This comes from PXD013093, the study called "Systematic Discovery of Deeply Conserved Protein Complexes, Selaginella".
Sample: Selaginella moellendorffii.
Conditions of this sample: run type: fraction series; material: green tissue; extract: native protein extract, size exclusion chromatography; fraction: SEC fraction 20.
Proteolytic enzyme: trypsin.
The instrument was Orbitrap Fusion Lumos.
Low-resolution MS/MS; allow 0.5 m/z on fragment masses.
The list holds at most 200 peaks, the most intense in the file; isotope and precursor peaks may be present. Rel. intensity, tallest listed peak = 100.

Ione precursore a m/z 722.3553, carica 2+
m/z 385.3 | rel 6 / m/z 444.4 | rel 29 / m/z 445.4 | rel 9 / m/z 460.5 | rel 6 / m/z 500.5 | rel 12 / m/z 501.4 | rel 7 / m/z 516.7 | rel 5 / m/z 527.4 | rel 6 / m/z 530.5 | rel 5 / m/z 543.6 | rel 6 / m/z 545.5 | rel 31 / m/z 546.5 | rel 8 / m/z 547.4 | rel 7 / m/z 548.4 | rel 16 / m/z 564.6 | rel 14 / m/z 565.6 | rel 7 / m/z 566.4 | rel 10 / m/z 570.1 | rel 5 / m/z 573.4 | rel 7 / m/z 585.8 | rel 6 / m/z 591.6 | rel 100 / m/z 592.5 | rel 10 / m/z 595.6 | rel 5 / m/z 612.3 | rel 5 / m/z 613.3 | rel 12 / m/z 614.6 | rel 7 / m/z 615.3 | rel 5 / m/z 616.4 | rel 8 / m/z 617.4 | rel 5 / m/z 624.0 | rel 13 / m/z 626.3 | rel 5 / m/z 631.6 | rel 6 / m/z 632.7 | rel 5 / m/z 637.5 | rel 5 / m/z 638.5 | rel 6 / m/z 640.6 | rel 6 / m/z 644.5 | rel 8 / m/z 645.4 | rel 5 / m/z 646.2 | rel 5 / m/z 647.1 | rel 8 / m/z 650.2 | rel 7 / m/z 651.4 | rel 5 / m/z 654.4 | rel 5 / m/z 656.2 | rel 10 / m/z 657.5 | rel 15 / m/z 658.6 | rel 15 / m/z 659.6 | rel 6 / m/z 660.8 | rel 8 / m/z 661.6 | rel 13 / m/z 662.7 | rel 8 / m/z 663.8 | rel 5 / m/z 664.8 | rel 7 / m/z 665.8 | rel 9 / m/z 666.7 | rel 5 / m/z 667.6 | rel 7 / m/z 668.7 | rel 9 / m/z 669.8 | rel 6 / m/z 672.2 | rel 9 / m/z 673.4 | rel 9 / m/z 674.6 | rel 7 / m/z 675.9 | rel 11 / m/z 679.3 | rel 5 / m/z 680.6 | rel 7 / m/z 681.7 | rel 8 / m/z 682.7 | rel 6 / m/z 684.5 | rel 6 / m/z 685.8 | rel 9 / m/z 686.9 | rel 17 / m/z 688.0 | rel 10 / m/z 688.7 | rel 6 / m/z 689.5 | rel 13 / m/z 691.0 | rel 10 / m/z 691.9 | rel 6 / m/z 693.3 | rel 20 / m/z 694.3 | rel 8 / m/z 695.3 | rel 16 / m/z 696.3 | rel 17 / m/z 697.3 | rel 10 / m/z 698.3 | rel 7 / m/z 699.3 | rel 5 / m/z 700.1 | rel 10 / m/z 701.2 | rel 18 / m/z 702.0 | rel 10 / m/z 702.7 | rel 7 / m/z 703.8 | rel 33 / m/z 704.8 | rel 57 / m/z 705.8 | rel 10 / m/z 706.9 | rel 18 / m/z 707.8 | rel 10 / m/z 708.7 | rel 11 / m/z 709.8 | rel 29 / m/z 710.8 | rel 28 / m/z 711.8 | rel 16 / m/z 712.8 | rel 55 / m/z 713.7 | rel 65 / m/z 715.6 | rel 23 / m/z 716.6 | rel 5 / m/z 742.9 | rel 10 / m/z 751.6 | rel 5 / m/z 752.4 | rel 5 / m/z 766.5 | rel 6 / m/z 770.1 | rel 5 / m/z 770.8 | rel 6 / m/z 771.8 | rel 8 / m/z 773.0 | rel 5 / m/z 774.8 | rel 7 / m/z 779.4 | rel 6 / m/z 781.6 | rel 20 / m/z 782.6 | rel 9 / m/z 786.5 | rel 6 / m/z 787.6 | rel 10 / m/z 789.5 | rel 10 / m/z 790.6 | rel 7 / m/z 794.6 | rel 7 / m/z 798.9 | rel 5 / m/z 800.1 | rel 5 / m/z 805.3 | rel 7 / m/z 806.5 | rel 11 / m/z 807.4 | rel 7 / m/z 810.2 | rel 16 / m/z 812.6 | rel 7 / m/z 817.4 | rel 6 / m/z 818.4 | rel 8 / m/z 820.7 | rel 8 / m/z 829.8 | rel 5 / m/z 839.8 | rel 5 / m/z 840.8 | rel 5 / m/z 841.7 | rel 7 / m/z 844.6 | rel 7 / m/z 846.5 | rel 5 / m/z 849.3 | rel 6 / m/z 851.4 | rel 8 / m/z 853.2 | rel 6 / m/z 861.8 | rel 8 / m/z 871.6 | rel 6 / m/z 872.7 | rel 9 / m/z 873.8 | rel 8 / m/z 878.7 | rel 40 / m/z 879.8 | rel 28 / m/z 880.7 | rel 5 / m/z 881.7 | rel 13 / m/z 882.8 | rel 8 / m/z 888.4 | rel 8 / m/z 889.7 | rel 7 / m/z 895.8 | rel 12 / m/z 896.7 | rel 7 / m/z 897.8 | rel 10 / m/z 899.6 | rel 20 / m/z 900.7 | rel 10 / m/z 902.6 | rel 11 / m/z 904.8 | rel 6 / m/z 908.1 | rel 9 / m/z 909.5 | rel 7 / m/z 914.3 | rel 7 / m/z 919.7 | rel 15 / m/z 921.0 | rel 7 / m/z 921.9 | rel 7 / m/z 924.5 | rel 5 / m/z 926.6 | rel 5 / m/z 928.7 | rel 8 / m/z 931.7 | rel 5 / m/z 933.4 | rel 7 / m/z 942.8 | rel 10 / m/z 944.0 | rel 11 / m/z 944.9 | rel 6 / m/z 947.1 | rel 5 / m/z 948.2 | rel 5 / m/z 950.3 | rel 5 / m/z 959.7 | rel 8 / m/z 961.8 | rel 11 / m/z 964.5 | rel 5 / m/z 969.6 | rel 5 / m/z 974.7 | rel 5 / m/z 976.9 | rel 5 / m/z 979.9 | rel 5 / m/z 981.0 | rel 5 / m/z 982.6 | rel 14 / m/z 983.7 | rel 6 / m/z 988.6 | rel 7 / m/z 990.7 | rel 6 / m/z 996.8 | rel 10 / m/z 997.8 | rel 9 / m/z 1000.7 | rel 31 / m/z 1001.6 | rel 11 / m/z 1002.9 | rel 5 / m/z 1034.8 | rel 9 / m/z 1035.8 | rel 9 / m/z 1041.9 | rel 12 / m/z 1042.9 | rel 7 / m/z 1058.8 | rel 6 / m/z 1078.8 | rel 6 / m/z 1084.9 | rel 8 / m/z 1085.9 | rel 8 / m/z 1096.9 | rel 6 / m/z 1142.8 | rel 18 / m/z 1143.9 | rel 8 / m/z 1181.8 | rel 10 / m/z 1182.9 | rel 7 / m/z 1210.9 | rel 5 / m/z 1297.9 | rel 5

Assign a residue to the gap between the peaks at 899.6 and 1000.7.
The residue matching the gap of 101.1 is threonine (T), residue mass 101.0.

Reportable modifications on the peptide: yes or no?
No, none.

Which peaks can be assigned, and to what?
| m/z | ion |
|---|---|
| 713.7 | parent-H2O 2+ |
| 878.7 | y8 |
| 545.5 | y5 |
| 1000.7 | b9 |
| 444.4 | y4 |
| 879.8 | y8 M+1 |
| 715.6 | y7 |
| 899.6 | b8 |
| 1142.8 | y10 |
| 548.4 | b5-H2O |
| 982.6 | b9-H2O |
| 1041.9 | y9 |
| 1001.6 | b9 M+1 |
| 566.4 | b5 |
| 900.7 | b8 M+1 |
| 445.4 | y4 M+1 |
| 1143.9 | y10 M+1 |
| 546.5 | y5 M+1 |
| 1042.9 | y9 M+1 |
| 786.5 | b7 |
| 385.3 | b4-H2O |
| 983.7 | b9-H2O M+1 |
| 1297.9 | b12 |
| 716.6 | y7 M+1 |

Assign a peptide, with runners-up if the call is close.
DGETYYGLTPISK
Confidence: high

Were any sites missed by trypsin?
It has none.

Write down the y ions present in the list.
y4, y5, y7, y8, y9 and y10.

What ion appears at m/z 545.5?
Identity of m/z 545.5: y5 - the last 5 residues (TPISK), charge 1+.